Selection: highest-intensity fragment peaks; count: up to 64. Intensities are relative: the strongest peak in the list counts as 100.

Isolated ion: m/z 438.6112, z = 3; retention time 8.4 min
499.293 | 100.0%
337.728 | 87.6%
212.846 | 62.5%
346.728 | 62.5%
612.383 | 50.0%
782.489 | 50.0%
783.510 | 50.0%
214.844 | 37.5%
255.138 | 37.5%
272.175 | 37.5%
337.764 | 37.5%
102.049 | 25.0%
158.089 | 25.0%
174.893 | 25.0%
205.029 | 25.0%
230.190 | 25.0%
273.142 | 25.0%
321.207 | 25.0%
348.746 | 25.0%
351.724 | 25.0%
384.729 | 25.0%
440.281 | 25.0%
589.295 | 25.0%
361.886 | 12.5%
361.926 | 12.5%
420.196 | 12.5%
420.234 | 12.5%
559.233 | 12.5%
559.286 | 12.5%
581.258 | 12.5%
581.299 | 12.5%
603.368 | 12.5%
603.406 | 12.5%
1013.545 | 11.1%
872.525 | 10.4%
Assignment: [iTRAQ4plex]-K[iTRAQ4plex]DAVIGAVPR
Confidence: 99%
Modified residues: an iTRAQ 4-plex tag on the N-terminus and an iTRAQ 4-plex tag on K1
Calculated mass: 1312.8071 Da
Mass error: +3.6 ppm
Explained intensity: 28%
Bonds covered: 5 of 9
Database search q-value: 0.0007
Neutral mass: 1312.812 Da
Residues whose order the peaks leave open: K1-D2, G6-V8, P9-R10
Ions assigned:
499.293 y5
612.383 y6
782.489 y8
272.175 y2
158.089 y1-NH3
351.724 b4²⁺
603.368 b3

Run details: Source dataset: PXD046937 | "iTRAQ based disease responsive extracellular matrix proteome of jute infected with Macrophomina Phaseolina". The sample material stems from Corchorus olitorius. The study asks how the extracellular matrix (cell wall) proteome of jute seedlings changes over time after infection with the stem rot fungus Macrophomina phaseolina. An uninfected control and samples taken at 24, 48 and 96 hours post infection were labelled with iTRAQ 4-plex, pooled, split by SCX into eight fractions and analysed by LC-MS/MS, with four biological replicates described. Experimental condition: run type: fraction series; material: seedling extracellular matrix; extract: CaCl2-extracted cell wall proteins; itraq mix: uninfected control (114), Macrophomina phaseolina infected 24 h (115), 48 h (116), 96 h (117); fraction: SCX fraction 4. Proteins were cut into peptides with trypsin. Instrument = TripleTOF 6600.